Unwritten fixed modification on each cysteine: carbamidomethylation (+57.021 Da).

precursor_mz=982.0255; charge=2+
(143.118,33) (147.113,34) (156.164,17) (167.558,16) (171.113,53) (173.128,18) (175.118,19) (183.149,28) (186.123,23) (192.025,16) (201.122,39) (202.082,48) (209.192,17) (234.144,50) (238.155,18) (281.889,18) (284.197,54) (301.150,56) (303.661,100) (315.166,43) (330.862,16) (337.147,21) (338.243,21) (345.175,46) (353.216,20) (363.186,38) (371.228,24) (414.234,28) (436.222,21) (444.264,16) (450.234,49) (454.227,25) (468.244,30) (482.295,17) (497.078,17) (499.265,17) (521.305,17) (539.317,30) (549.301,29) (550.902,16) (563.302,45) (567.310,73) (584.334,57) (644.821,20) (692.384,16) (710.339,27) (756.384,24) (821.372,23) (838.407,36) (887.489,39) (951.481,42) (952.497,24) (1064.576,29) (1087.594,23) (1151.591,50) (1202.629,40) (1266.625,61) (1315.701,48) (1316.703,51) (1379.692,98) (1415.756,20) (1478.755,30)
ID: GLLSNVIDSLLQM[Oxidation]TVESK, probability 0.99
Intensity explained: 56%
Backbone bonds with an ion: 12 of 17
From protein: Coiled-coil domain-containing protein 138 (CCDC138, Q96M89)
Location: 548-565
Species: Homo sapiens
Observed mass: 1962.036 Da
Residues whose order the peaks leave open: G1-L2, N5-V6, S9-L10, L11-Q12, T14-V15
Interpreted peaks: a2+ (143.118), y1+ (147.113), b2+ (171.113), int. LS-CO (173.128), int. LS (201.122), int. SN (202.082), y2+ (234.144), b3+ (284.197), int. SNV (301.150), int. LSN (315.166), y3-H2O+ (345.175), b4-H2O+ (353.216), y3+ (363.186), b4+ (371.228), int. LSNV (414.234), b5-NH3+ (468.244), y5+ (563.302), b6-NH3+ (567.310), b6+ (584.334), y6+ (710.339), y7-NH3+ (821.372), y8+ (951.481), y10-CH4SO+ (1087.594), y10+ (1151.591), y11-CH4SO+ (1202.629), y11+ (1266.625), y12-CH4SO+ (1315.701), y12-CH4SO+ M+1 (1316.703)

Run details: The study covers Caenorhabditis elegans and Homo sapiens. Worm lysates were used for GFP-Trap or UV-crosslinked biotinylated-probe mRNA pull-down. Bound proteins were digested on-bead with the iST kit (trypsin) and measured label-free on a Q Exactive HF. Cleaved with trypsin. Tandem mass spectra were obtained on Q Exactive HF by means of HCD fragmentation.